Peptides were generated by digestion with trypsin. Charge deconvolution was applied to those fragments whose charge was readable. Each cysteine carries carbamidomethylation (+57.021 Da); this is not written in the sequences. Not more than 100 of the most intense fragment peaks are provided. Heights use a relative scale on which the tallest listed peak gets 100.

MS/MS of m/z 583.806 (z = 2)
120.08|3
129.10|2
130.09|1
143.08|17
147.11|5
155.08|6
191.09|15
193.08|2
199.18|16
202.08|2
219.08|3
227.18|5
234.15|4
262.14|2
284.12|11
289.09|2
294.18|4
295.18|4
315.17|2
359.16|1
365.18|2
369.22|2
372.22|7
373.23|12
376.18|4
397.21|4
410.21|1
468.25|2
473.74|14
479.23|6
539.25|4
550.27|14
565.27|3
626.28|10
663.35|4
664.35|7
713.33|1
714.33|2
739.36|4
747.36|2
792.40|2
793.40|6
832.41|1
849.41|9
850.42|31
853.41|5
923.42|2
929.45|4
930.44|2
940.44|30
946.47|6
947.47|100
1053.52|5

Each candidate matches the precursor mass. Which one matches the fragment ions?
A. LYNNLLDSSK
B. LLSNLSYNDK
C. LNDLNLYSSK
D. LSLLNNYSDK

B fits best.

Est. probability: 0.99
Explained peaks: y1-H2O (129.10), y1-NH3 (130.09), y1 (147.11), a2 (199.18), b2 (227.18), y2 (262.14), int LSN (315.17), y3-NH3 (359.16), y3 (376.18), y4 (539.25), y5 (626.28), y6 (739.36), y7 (853.41), y8 (940.44), y9 (1053.52)